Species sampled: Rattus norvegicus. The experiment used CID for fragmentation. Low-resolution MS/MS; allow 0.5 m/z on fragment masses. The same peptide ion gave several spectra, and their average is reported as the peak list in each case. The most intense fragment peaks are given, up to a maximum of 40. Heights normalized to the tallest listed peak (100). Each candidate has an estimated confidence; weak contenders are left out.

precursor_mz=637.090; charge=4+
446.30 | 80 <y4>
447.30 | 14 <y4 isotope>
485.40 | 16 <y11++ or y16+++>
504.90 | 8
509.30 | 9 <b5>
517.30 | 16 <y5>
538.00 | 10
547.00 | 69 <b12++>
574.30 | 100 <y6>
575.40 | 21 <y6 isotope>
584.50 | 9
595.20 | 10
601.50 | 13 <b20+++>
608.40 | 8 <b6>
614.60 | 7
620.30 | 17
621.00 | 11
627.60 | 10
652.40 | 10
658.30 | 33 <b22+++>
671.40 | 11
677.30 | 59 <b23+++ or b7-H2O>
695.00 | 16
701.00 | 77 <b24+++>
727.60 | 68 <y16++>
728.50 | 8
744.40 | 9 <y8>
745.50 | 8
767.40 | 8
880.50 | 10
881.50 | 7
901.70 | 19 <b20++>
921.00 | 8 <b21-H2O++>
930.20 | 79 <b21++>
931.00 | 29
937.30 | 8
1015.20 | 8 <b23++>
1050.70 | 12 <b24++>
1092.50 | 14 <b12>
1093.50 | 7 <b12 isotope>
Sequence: KGPLIVSGPDGAPSKGDGPAGLGAPSSR
Chance of being right: 90%
Modified residues: none
Bond coverage: 8 of 27
Residues the ladder does not order: K1-I5, S7-A12, P13-A20, P25-R28